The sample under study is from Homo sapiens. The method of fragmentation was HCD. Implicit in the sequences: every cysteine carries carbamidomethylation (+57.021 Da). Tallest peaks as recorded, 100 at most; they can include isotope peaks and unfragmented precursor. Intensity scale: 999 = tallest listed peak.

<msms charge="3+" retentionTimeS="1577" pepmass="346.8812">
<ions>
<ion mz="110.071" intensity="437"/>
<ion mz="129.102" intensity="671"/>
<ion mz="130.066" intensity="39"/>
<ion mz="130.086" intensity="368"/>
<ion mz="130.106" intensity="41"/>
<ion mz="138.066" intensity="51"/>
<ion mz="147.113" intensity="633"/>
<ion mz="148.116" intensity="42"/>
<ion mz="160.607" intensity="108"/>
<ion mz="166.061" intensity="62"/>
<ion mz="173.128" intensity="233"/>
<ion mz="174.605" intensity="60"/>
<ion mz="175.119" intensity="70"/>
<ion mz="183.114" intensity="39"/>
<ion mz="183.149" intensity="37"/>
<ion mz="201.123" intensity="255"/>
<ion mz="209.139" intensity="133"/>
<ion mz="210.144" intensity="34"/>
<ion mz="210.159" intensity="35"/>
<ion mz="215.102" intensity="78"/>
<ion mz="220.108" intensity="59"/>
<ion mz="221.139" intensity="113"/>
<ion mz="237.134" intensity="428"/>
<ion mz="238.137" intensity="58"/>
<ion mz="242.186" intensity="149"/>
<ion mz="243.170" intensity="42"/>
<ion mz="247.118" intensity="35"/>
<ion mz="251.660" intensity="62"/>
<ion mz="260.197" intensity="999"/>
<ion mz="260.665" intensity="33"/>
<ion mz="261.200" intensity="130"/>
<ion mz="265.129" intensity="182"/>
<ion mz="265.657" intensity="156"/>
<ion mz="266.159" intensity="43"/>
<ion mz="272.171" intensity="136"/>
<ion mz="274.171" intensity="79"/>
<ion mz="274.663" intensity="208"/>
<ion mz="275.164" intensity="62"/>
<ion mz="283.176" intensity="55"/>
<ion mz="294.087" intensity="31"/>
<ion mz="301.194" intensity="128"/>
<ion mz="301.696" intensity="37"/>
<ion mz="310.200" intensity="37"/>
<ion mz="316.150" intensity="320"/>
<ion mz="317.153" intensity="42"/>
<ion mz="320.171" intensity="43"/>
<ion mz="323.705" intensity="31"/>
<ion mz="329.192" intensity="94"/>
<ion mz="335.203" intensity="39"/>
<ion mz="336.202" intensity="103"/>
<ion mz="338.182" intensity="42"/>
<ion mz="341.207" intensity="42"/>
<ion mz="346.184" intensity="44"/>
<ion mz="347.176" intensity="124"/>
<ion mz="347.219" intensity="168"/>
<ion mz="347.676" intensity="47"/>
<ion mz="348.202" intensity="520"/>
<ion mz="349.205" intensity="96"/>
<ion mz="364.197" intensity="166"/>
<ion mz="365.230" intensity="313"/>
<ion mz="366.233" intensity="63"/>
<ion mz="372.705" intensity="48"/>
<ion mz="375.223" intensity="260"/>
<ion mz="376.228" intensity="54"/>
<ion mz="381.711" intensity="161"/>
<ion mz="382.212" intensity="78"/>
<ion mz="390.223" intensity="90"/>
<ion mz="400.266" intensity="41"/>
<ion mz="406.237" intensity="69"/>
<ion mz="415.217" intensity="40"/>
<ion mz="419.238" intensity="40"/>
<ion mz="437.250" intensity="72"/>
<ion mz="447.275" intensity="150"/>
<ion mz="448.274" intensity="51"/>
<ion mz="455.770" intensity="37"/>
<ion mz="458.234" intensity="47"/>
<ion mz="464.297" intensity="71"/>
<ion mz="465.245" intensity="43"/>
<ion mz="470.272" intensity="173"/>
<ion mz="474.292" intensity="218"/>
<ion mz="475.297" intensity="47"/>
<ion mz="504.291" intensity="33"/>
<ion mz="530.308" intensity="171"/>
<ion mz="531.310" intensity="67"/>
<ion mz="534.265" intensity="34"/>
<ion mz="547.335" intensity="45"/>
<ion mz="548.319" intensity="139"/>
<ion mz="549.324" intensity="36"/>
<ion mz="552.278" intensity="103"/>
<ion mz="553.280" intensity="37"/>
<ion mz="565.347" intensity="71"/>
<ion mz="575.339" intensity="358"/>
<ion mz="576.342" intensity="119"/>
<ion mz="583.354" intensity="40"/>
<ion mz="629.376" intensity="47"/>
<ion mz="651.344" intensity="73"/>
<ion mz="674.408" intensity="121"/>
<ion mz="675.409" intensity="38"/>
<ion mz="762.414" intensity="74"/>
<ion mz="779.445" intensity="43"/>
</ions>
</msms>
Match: KVHVTVDLK (0.99)
Theoretical neutral mass: 1037.6233 Da | Share of listed intensity explained: 71% | Bonds covered: 8 of 8 | Neutral mass: 1037.622 Da | Order taken from the database: none
Annotated peaks: 147.113 = y1 | 260.197 = y2 | 375.223 = y3 | 474.292 = y4 | 575.339 = y5 | 674.408 = y6 | 406.237 = y7(2+) | 455.770 = y8(2+) | 365.230 = b3 | 464.297 = b4 | 565.347 = b5 | 283.176 = b5(2+) | 779.445 = b7 | 390.223 = b7(2+) | 129.102 = y1-H2O | 130.086 = y1-NH3 | 242.186 = y2-H2O | 243.170 = y2-NH3 | 329.192 = y6-NH3(2+) | 210.159 = b2-H2O | 174.605 = b3-NH3(2+) | 447.275 = b4-NH3 | 547.335 = b5-H2O | 548.319 = b5-NH3 | 274.171 = b5-H2O(2+) | 274.663 = b5-NH3(2+) | 323.705 = b6-H2O(2+) | 762.414 = b7-NH3 | 381.711 = b7-NH3(2+) | 341.207 = prec-NH3(3+) | 173.128 = internal VT-CO | 183.114 = internal VT-H2O | 201.123 = internal VT | 209.139 = internal VH-CO | 215.102 = internal VD | 237.134 = internal VH | 316.150 = internal TVD | 320.171 = internal HVT-H2O | 336.202 = internal VHV | 338.182 = internal HVT | 415.217 = internal VTVD | 437.250 = internal VHVT | 110.071 = imm H | 130.106 = y1-H2O+i | 148.116 = y1+i | 210.144 = internal VH-CO+i | 238.137 = internal VH+i | 261.200 = y2+i | 275.164 = b5-NH3(2+)+i | 317.153 = internal TVD+i | 366.233 = b3+i | 376.228 = y3+i | 382.212 = b7-NH3(2+)+i | 448.274 = b4-NH3+i | 475.297 = y4+i | 549.324 = b5-NH3+i | 576.342 = y5+i | 675.409 = y6+i